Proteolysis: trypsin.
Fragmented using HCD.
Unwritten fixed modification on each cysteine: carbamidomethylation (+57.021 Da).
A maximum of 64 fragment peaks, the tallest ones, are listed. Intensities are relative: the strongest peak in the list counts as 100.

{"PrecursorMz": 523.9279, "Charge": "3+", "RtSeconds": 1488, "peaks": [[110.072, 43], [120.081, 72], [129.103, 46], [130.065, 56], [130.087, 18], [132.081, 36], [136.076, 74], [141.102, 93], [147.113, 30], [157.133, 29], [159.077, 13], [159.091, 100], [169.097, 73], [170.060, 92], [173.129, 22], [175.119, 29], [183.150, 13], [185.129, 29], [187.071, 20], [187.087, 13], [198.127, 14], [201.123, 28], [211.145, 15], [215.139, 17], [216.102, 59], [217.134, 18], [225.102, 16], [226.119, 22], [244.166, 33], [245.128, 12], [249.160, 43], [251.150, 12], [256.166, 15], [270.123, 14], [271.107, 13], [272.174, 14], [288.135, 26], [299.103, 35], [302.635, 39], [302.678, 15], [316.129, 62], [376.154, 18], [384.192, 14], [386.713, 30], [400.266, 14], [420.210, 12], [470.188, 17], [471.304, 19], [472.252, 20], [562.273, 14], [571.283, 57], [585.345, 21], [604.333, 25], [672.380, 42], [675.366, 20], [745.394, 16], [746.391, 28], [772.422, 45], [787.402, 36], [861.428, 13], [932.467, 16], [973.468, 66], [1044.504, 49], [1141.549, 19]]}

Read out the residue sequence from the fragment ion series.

The neutral mass is 1568.762 Da for the 3+ precursor at m/z 523.9279.

The y ions, taken from the C-terminus, build up from water plus a proton (19.018):
y1 147.113: +128.095 = K
y2 244.166: +97.053 = P
y3 400.266: +156.100 = R
y4 471.304: +71.038 = A
y5 585.345: +114.041 = N
y6 672.380: +87.035 = S
y7 787.402: +115.022 = D
y? 973.468: +186.066 = a gap that may be W, or A + D, or E + G (this step gives no order)
y? 1044.504: +71.036 = A
y? 1141.549: +97.045 = P
From: last y ion; to: whole peptide (MH+); difference: 428.22 = a gap that this step does not resolve

That gives [gap 428.22]PA[gap 186.066]DSNARPK; these steps do not settle the rest.

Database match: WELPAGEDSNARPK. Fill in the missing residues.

- WEL: calculated 428.206, observed 428.22
- GE: calculated 186.064, observed 186.066
Whole peptide: calculated 1568.758 Da, measured 1568.762.

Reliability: 99%
Annotated peaks: immonium W at 159.091, y_9 at 973.468, b_2 at 316.129, y_11^2+ at 571.283, y_10 at 1044.504, y_1-H2O at 129.103, y_6 at 672.380, y_7 at 787.402, y_2 at 244.166, y_1 at 147.113, a_2 at 288.135, int(PAG) at 226.119, y_5 at 585.345, y_11 at 1141.549, y_4 at 471.304, y_1-NH3 at 130.087, int(PAGED) at 470.188, y_3 at 400.266, y_11-H2O^2+ at 562.273